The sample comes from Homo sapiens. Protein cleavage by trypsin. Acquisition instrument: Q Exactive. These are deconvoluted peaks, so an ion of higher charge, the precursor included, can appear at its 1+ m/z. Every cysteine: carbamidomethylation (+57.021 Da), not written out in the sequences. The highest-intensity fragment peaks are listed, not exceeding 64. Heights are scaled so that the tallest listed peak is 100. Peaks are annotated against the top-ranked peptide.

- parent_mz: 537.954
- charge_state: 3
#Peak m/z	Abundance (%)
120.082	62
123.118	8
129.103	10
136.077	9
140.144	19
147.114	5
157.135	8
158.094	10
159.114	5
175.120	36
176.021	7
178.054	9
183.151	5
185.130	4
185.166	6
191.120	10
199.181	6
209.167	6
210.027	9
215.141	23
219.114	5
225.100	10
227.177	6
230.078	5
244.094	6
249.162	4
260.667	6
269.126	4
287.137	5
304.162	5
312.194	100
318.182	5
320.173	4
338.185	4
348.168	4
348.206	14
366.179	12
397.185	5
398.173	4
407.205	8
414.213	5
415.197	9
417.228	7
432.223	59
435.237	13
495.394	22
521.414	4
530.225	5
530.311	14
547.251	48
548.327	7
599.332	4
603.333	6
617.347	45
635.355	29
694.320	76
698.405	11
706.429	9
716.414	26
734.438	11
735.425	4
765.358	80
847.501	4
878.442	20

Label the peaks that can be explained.
y1 175.120 | y2 304.162 | y3 432.223 | y4 547.251 | y5 694.320 | y6 765.358 | y7 878.442 | b3 348.206 | b4 435.237 | b5 548.327 | b6 635.355 | b6^2+ 318.182 | b8 847.501 | y1-17 158.094 | y2-17 287.137 | y3-18 414.213 | y3-17 415.197 | y4-17 530.225 | b4-18 417.228 | b5-18 530.311 | b6-18 617.347 | b7-18 716.414 | a2 183.151 | int LA-28 157.135 | int LA 185.130 | int AF-28 191.120 | int AF 219.114 | int HS 225.100 | int DQ 244.094 | int LHS-18 320.173 | int LHS 338.185 | imm(F) 120.082

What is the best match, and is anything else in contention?
PLHSLSVLAFDQER (0.99)

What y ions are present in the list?
y1, y2, y3, y4, y5, y6 and y7.